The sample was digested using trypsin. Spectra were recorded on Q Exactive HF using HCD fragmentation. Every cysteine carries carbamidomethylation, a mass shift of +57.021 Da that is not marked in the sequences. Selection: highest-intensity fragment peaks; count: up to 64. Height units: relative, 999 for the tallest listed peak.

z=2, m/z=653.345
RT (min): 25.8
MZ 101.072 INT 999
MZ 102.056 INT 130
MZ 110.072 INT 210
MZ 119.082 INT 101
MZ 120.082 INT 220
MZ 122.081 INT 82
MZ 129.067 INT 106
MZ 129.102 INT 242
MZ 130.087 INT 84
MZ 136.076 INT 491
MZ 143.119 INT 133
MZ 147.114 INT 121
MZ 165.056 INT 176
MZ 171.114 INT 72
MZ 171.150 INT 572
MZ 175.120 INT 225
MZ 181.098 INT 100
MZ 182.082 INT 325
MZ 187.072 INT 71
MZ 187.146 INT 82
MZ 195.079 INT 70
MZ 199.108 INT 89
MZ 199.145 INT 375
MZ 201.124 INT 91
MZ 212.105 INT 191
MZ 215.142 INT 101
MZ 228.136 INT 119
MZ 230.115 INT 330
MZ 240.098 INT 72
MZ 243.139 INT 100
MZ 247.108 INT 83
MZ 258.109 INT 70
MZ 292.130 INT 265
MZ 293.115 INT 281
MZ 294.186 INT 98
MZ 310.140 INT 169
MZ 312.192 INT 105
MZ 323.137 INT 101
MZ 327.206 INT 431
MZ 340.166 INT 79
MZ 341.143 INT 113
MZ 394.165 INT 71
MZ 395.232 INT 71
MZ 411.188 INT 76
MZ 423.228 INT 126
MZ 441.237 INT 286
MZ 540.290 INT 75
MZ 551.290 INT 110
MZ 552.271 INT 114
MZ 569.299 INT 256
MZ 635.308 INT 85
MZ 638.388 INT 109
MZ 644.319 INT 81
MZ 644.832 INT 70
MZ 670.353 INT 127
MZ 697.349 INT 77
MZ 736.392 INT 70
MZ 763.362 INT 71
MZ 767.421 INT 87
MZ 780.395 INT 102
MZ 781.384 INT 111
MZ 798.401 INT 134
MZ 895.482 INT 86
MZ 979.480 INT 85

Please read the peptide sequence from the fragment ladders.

The precursor at m/z 653.345, charge 2+, has a neutral mass of 1304.675 Da.

y ions: C-terminus first, starting mass water plus a proton (19.018):
y1 182.082: +163.064 = Y
y2 310.140: +128.058 = Q
y3 411.188: +101.048 = T
y? 781.384: +370.196 = residues not identified by this step
y? 979.480: +198.096 = a gap consistent with P + T
Gap from the last y ion to MH+: 326.20 = residues not identified by this step

b series, N-terminal end first, starting from the mass of a proton (1.007):
b2 199.145: +198.138 = tentatively V + V
b3 327.206: +128.061 = Q
b? 638.388: +311.182 = residues not identified by this step
b? 767.421: +129.033 = E
b? 895.482: +128.061 = Q
Taking water and the last b ion from MH+ leaves 392.19 = residues not identified by this step

Joining the ladders at b 638.388 and y 781.384: 113.08 = L/I

Result: <198.138>Q<198.096>LEQTQY, incomplete where a mass is shown. Any L could be I.

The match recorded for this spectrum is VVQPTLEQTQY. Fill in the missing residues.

198.138: VV, 198.137 by calculation
198.096: PT, 198.100 by calculation
Total: 1304.661 Da calculated, 1304.675 Da from the precursor.

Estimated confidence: 0.99
Marked peaks: imm Q (101.072), imm E (102.056), imm Y (136.076), a2 (171.150), y1 (182.082), b2 (199.145), y2-H2O (292.130), y2-NH3 (293.115), y2 (310.140), int. PTL (312.192), b3 (327.206), y3-NH3 (394.165), y3 (411.188), int. PTLE (441.237), int. PTLEQ (569.299), b6 (638.388), parent-NH3++ (644.832), y6-H2O (763.362), b7 (767.421), y6 (781.384), b8 (895.482), y8 (979.480)